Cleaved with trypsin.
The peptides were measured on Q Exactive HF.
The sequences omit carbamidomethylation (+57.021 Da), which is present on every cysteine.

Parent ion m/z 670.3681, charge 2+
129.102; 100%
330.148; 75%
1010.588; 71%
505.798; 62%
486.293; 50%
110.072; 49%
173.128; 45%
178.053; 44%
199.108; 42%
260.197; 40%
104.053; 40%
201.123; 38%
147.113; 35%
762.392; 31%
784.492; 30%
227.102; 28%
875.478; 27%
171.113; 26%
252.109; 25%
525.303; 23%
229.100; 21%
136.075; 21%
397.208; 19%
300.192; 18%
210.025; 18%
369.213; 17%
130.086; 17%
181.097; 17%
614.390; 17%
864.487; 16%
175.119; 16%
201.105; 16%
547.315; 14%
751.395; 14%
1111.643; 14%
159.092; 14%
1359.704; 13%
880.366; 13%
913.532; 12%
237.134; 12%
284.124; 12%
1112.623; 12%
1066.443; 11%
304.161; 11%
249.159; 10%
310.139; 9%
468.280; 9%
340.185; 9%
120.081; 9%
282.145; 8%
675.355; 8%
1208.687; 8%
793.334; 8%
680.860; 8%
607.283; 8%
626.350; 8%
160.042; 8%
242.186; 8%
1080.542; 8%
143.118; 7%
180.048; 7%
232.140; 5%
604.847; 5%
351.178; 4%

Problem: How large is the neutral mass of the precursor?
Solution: It comes to 1338.722 Da, via (m/z − 1.00728) × 2.

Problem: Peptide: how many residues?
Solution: It contains 12 residues.

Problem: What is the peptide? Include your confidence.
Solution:
1) MPTPEGLKPEIK, probability 0.99

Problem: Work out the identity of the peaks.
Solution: 104.053 imm(M), 129.102 y1-H2O, 130.086 y1-NH3, 147.113 y1, 201.105 a2, 229.100 b2, 242.186 y2-H2O, 260.197 y2, 284.124 int PEG, 330.148 b3, 340.185 int PEI, 397.208 int PEGL, 468.280 y4-H2O, 486.293 y4, 505.798 y9^2, 525.303 int PEGLK, 547.315 y10-H2O^2, 604.847 y11^2, 614.390 y5, 784.492 y7, 913.532 y8, 1010.588 y9, 1080.542 b10, 1111.643 y10, 1208.687 y11
Likely also present: SIVVHNPDGSKLSCAVIGR, charge 3, m/z 670.36; its peaks: 175.119 y1, 201.123 b2, 232.140 y2, 300.192 b3, 762.392 y7, 875.478 y8, 1359.704 y13